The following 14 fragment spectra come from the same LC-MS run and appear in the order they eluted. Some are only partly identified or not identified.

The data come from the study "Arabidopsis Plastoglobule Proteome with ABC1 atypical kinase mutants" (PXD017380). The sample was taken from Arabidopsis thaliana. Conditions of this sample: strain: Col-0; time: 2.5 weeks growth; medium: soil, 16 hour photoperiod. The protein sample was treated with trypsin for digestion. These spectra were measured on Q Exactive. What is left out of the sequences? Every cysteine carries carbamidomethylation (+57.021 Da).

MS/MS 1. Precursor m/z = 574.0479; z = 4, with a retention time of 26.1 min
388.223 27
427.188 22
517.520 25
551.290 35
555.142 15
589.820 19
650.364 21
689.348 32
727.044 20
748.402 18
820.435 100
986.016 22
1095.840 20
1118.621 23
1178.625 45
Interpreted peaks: 427.188 = int. PDVD | 589.820 = y11^2+ | 689.348 = y19^3+ | 748.402 = y7 | 820.435 = y15^2+ | 1178.625 = y11
Top hit: INPDVDPQVHPYVATGNKNSK [60%]

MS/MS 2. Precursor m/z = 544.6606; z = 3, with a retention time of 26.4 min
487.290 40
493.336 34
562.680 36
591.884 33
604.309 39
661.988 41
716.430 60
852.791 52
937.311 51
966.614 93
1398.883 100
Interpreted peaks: 487.290 = y4 | 716.430 = y14^2+ | 966.614 = y9
Top hit: SIAVSHAPILVGPSRK [60%]

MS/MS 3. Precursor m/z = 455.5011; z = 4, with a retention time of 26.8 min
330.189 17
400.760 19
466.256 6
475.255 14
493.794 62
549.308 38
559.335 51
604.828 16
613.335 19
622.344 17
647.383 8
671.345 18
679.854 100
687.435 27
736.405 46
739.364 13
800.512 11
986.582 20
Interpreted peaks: 330.189 = b3-18 | 400.760 = y7^2+ | 493.794 = y9^2+ | 549.308 = y10-17^2+ | 559.335 = y5 | 613.335 = y11-18^2+ | 622.344 = y11^2+ | 671.345 = y12-17^2+ | 679.854 = y12^2+ | 687.435 = y6 | 736.405 = y13^2+ | 800.512 = y7 | 986.582 = y9
Top hit: FTVIDEQGEIKAQGKR [90%]

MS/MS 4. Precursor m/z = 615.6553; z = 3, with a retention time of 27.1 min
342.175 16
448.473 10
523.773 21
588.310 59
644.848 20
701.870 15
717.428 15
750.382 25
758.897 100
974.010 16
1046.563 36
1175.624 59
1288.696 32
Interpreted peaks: 588.310 = y12^2+ | 644.848 = y13^2+ | 701.870 = y14^2+ | 750.382 = y15-17^2+ | 758.897 = y15^2+ | 1046.563 = y11 | 1175.624 = y12 | 1288.696 = y13
Top hit: GASINNLEAGSDGRVSAVK [90%]

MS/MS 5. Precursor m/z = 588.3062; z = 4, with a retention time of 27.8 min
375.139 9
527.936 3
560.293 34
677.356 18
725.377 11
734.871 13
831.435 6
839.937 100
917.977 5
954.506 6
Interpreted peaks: 527.936 = y14^3+ | 560.293 = y15^3+ | 677.356 = y12^2+ | 725.377 = y5 | 734.871 = y13^2+ | 831.435 = y15-17^2+ | 839.937 = y15^2+ | 917.977 = y17^2+
Top hit: VVDAMGVPIDGKGALSDHEQRR [90%]

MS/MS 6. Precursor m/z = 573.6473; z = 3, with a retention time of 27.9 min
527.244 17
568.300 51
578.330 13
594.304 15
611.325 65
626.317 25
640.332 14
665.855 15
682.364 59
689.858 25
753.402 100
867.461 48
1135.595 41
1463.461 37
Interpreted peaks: 568.300 = y11^2+ | 594.304 = y5-17 | 611.325 = y5 | 682.364 = y6 | 689.858 = y13^2+ | 753.402 = y7 | 867.461 = b8 | 1135.595 = y11
Top hit: NIIKDPGEVAAGHLER [90%]

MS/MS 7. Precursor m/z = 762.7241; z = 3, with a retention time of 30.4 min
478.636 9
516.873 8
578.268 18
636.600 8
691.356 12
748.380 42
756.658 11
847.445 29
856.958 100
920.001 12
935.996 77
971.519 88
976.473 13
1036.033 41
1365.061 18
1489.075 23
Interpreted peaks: 578.268 = y5 | 691.356 = y6 | 748.380 = y7 | 847.445 = y8 | 856.958 = y16^2+ | 935.996 = y18^2+ | 971.519 = y19^2+ | 976.473 = y9 | 1036.033 = y20^2+
Top hit: TNEAGTPLRAPTTEVGLATACR [90%]

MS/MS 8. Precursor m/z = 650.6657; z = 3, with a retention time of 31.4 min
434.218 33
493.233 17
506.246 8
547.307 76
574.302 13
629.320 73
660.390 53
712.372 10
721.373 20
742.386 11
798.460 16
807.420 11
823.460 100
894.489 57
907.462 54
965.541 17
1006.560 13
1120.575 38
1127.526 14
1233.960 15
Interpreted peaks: 434.218 = y3 | 493.233 = b9^2+ | 547.307 = y4 | 660.390 = y5 | 823.460 = y6 | 894.489 = y7 | 965.541 = y8 | 1127.526 = b11
Top hit: LQKEGEEGNAAYILMQR [90%]

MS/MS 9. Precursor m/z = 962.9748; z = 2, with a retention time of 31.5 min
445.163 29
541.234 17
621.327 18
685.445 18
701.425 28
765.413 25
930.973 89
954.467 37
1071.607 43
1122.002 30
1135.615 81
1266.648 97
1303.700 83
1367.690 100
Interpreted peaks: 445.163 = b5 | 541.234 = b6-17 | 765.413 = y6 | 930.973 = p-64^2+ | 954.467 = p-17^2+ | 1071.607 = y10-64 | 1135.615 = y10 | 1266.648 = y11 | 1303.700 = y12-64 | 1367.690 = y12
Top hit: SNGGELTMGAIEKM(+15.99)ELTK [90%]

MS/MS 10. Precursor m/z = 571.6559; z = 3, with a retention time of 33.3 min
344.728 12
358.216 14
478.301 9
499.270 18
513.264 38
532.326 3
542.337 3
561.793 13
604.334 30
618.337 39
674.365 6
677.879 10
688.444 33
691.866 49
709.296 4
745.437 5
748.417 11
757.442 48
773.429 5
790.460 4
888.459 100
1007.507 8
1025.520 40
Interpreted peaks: 344.728 = y6^2+ | 358.216 = int. PIF | 478.301 = y4 | 513.264 = b9^2+ | 542.337 = int. PIFLA | 561.793 = b10^2+ | 618.337 = b11^2+ | 674.365 = b6 | 688.444 = y6 | 691.866 = b12^2+ | 745.437 = a7 | 748.417 = b13^2+ | 773.429 = b7 | 888.459 = b8 | 1007.507 = b9-18 | 1025.520 = b9
Top hit: GVDRVFVDHPIFLAK [99%]

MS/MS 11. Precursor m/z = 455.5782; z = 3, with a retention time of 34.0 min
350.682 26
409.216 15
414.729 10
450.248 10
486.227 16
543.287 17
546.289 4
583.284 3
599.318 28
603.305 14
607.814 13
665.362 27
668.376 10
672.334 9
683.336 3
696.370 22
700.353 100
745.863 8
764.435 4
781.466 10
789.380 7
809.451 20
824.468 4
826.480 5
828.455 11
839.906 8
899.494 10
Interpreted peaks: 350.682 = b7^2+ | 546.289 = y9^2+ | 665.362 = y5 | 683.336 = b7-17 | 700.353 = b7
Top hit: SSVKPSNYVEVR [60%]

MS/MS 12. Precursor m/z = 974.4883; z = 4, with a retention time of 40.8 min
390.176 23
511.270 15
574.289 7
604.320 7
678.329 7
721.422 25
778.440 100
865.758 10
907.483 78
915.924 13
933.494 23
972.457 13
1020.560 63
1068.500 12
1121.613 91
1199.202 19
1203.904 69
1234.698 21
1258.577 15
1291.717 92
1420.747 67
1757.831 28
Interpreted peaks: 390.176 = b3 | 511.270 = y5 | 574.289 = int. PSFIE | 721.422 = y7 | 778.440 = y8 | 907.483 = y9 | 915.924 = b16^2+ | 972.457 = b17^2+ | 1020.560 = y10 | 1121.613 = y11 | 1234.698 = y12 | 1291.717 = y13 | 1420.747 = y14
Top hit: FQNLGEM(+15.99)M(+15.99)TLGRYDAAISPSFIEGLTLEGPIGHAAR [90%]

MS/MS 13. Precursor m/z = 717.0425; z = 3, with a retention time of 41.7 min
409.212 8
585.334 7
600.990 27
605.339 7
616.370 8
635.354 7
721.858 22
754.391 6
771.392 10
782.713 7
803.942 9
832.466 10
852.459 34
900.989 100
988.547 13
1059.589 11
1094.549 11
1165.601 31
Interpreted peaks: 409.212 = int. PPVD | 600.990 = y17^3+ | 605.339 = y5 | 754.391 = y14^2+ | 803.942 = y15^2+ | 832.466 = y8 | 852.459 = y16^2+ | 900.989 = y17^2+ | 1094.549 = y10 | 1165.601 = y11
Top hit: FSNPPVDVKADFGAVMDVLK [90%]

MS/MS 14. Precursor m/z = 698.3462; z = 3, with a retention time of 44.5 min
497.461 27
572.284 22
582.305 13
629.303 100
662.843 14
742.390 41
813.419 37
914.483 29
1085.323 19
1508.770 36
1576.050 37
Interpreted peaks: 572.284 = y5 | 629.303 = y6 | 742.390 = y7 | 813.419 = y8 | 914.483 = y9
Top hit: YLDSLAGLWCTALGGNEPR [90%]